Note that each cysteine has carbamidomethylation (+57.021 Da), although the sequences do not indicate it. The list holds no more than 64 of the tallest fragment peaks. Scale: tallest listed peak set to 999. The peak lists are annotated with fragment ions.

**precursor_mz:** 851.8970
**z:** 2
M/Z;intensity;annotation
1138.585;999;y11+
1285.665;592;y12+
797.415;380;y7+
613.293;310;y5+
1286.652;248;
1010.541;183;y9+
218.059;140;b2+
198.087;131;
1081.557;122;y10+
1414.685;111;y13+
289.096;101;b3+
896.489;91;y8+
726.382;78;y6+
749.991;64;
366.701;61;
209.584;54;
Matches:
1. GCAEFGANVAITYSSR | 0.99
PTMs: only the fixed ones | Calculated mass: 1701.7781 Da | Mass error: +0.8 ppm | Explained intensity: 85% | Bonds covered: 10 of 15 | Protein: L-xylulose reductase (BJF96_g3324, A0A2J8C9H0) | Position in protein: 39-54 | Measured neutral mass: 1701.779 Da

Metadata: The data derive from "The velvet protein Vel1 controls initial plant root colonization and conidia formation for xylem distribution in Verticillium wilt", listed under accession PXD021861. Sampled organism(s): Verticillium dahliae JR2. Sample conditions: strain: JR2; material: mycelium; medium: potato dextrose medium; time: 72 h growth; extract: GFP-Trap affinity pull-down. Digest: trypsin. MS instrument: Q Exactive HF. Peaks come from MaxQuant's processed lists, in which most multiply charged fragments are given as 1+.